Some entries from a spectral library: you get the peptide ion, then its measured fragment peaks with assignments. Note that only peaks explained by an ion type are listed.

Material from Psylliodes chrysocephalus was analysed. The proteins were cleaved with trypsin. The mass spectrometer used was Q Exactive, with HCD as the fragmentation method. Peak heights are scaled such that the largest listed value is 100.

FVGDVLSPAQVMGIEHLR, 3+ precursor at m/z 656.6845
173.128 (8) = internal LS-CO
175.119 (15) = y1
185.165 (6) = internal VL-CO
187.108 (7) = internal DV-CO
201.123 (17) = internal LS
213.161 (6) = internal VL
215.103 (13) = internal DV
219.149 (100) = a2
247.144 (30) = b2
272.124 (31) = internal VGD
288.203 (8) = y2
297.155 (18) = internal PAQ
300.191 (8) = internal VLS
328.186 (51) = internal DVL
384.186 (6) = internal SPAQ
385.209 (8) = internal GDVL
419.192 (13) = b4
425.262 (12) = y3
518.262 (6) = b5
533.282 (6) = y9-NH3^2
554.299 (11) = y4
617.328 (9) = y11-NH3^2
625.837 (45) = y11^2
669.353 (27) = y12^2
718.374 (6) = b7
724.410 (38) = y6
725.897 (7) = y13^2
855.452 (44) = y7
861.459 (8) = y16^2
954.520 (26) = y8
1082.577 (12) = y9
1153.615 (10) = y10
1250.664 (45) = y11
1337.697 (17) = y12
Conf.: high

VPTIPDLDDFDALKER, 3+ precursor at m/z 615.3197
169.133 (12) = a2
171.113 (7) = internal PT-CO
175.119 (9) = y1
181.097 (20) = internal PT-H2O
185.093 (4) = internal PD-CO
187.144 (11) = internal TI-CO
197.128 (11) = b2
199.108 (18) = internal PT
201.123 (3) = internal DL-CO
213.087 (16) = internal PD
215.139 (3) = internal TI
229.118 (3) = internal DL
280.166 (9) = b3-H2O
294.181 (13) = internal PTI-H2O
298.176 (15) = b3
304.161 (4) = y2
308.692 (4) = y5^2
312.191 (8) = internal PTI
326.171 (7) = internal IPD
366.206 (2) = y6^2
383.268 (7) = a4
393.250 (5) = b4-H2O
411.260 (4) = b4
432.258 (8) = y3
439.739 (5) = y7^2
441.197 (8) = internal PDLD
497.252 (3) = y8^2
545.342 (7) = y4
554.768 (2) = y9^2
556.224 (9) = internal PDLDD
582.296 (11) = y15^3
611.308 (11) = y10^2
668.822 (6) = y11^2
669.325 (7) = y11^2 M+1
708.341 (6) = y12-H2O^2
717.349 (100) = y12^2
731.407 (11) = y6
773.892 (9) = y13^2
878.473 (10) = y7
966.479 (2) = b9
993.501 (9) = y8
1108.527 (9) = y9
1221.618 (6) = y10
1336.647 (5) = y11
1433.687 (9) = y12
Conf.: high

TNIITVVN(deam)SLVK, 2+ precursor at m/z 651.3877
129.102 (3) = y1-H2O
147.113 (6) = y1
188.102 (4) = a2
199.071 (3) = b2-NH3
199.181 (12) = internal II-CO
201.123 (4) = internal TV
215.137 (3) = internal IT
216.098 (100) = b2
227.175 (5) = internal II
228.134 (4) = internal NI
246.181 (3) = y2
301.187 (5) = a3
329.182 (40) = b3
341.220 (5) = internal NII
415.220 (4) = internal TVVN(deam)
442.268 (3) = b4
446.297 (7) = y4
561.324 (6) = y5
642.383 (12) = b6
660.393 (11) = y6
759.462 (8) = y7
860.510 (43) = y8
973.593 (29) = y9
1086.680 (10) = y10
Conf.: high

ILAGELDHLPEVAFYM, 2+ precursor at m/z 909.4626
136.076 (100) = immonium Y
150.059 (10) = y1
191.118 (5) = internal AF-CO
199.108 (6) = internal PE-CO
199.180 (29) = a2
219.113 (10) = internal AF
227.103 (12) = internal PE
227.175 (27) = b2
258.108 (4) = internal AGE
283.144 (34) = internal FY-CO
298.212 (5) = b3
311.139 (22) = internal FY
313.121 (79) = y2
326.171 (7) = internal PEV
382.176 (6) = internal AFY
397.207 (5) = internal PEVA
460.190 (5) = y3
484.281 (5) = b5
594.816 (29) = b11^2
644.351 (26) = b12^2
679.872 (8) = b13^2
849.445 (24) = b8
934.538 (10) = a9
962.531 (62) = b9
1188.626 (26) = b11
1259.702 (5) = a12
1287.697 (20) = b12
1358.731 (43) = b13
1477.806 (5) = a14
1505.802 (24) = b14
Conf.: high